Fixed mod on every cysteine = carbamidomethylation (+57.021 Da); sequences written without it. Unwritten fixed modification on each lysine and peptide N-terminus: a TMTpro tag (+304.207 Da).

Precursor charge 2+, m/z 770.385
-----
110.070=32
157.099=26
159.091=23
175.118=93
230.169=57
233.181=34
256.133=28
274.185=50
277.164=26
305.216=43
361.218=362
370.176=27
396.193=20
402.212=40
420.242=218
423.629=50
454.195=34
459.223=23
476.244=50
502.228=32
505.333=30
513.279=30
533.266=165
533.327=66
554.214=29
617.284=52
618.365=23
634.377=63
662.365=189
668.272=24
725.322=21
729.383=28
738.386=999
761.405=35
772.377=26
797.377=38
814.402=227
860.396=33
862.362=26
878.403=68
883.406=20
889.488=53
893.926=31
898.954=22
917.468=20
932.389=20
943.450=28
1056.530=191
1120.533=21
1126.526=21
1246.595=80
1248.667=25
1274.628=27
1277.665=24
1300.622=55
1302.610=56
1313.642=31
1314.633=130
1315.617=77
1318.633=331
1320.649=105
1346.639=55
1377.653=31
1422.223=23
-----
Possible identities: {"DLEP(+15.99)GTMDSVR": "60%", "DLEPGTM(+15.99)DSVR": "40%"}
Localization is not certain.
Matched peaks under the best match: y1 175.118, y2 274.185, tag ion 305.216, y3 361.218, b1 420.242, y4-NH3 459.223, y4 476.244, a2 505.333, b2 533.327, a3 634.377, b3 662.365, y8-H2O 860.396, y8 878.403, y10 1120.533

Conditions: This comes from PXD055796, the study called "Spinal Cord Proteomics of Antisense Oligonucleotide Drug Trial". The sample was sourced from Homo sapiens. Sample details: run type: fraction series; material: spinal cord tissue; extract: high-pH reversed-phase peptide fraction; fraction: 28. Digestion was done with trypsin. The peptide ions were fragmented by HCD; the mass spectrometer was Orbitrap Astral.